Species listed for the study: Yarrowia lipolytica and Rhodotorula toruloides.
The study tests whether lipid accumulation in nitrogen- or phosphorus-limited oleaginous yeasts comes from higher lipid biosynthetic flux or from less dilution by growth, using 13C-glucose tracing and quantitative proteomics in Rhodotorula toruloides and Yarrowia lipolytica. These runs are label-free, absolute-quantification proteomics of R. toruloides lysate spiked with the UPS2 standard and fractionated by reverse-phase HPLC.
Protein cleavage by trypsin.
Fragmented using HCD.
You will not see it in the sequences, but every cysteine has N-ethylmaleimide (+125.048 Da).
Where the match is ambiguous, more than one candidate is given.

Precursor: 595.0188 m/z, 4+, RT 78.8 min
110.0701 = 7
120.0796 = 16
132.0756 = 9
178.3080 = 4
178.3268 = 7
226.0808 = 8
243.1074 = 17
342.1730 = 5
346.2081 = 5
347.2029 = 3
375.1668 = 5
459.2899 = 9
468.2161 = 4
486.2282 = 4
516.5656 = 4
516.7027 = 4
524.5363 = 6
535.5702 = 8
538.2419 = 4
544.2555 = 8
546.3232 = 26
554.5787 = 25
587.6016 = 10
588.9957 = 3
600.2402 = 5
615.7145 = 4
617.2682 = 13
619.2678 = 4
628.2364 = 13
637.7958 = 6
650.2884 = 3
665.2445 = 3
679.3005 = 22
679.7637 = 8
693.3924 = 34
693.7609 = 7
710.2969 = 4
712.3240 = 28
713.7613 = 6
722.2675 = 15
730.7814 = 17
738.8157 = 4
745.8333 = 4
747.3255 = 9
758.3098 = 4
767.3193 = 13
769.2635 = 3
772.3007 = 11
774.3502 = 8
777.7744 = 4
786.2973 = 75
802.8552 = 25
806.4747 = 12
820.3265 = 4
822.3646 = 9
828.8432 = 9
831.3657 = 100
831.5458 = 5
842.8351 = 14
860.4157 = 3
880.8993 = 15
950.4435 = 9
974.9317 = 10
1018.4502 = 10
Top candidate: NQVSGMVGGGSEGGMGQLFSLAQK with a calcium ion in place of two protons (+37.947 Da) (unlocalised) (strong, 90%)
Fragment assignments: imm(F) = 120.0796, b2-NH3 = 226.0808, b2 = 243.1074, b3 = 342.1730, y3 = 346.2081, y6 2+ = 347.2029, int(VSGM) = 375.1668, y4 = 459.2899, b5-H2O = 468.2161, b5 = 486.2282, y5 = 546.3232, b6-NH3 = 600.2402, b6 = 617.2682, y6 = 693.3924, y14 2+ = 745.8333, y15 2+ = 774.3502, y16 2+ = 802.8552, y7 = 806.4747, y17-H2O 2+ = 822.3646, y17 2+ = 831.3657, y18 2+ = 880.8993, y20 2+ = 974.9317, y21 2+ = 1018.4502